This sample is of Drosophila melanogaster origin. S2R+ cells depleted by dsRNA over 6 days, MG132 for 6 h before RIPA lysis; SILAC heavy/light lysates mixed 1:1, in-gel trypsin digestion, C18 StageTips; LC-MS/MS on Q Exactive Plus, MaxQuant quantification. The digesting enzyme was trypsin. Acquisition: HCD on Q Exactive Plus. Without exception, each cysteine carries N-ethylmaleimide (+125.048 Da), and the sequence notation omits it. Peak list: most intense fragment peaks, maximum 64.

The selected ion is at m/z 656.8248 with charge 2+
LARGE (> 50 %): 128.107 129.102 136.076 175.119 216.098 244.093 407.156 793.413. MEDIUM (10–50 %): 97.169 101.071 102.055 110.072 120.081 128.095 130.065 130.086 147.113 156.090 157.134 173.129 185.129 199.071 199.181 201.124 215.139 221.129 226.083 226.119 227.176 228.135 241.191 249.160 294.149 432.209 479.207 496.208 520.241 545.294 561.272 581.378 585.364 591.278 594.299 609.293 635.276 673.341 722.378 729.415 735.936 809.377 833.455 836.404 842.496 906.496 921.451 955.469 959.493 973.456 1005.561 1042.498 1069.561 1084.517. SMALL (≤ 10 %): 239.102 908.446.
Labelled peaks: 147.113 y1 | 294.149 y2 | 496.208 y4 | 609.293 y5 | 722.378 y6 | 793.413 y7 | 906.496 y8 | 1069.561 y9 | 244.093 b2 | 407.156 b3 | 520.241 b4 | 591.278 b5 | 129.102 y1-H2O | 130.086 y1-NH3 | 432.209 y4-CH4SO | 545.294 y5-CH4SO | 729.415 y7-CH4SO | 842.496 y8-CH4SO | 1005.561 y9-CH4SO | 226.083 b2-H2O | 216.098 a2 | 157.134 int. LA-CO | 173.129 int. IS-CO | 185.129 int. LA | 199.181 int. LI-CO | 201.124 int. IS | 227.176 int. LI | 102.055 Imm-E | 136.076 Imm-Y
Shortlist:
  NEYLALISDM(+15.99)K | 99%
Calculated mass: 1311.6381 Da
Precursor error: -2.3 ppm
Matched intensity: 59%
Bonds covered: 8 of 10
Precursor neutral mass: 1311.635 Da
Residues whose order the peaks leave open: N1-E2, S8-D9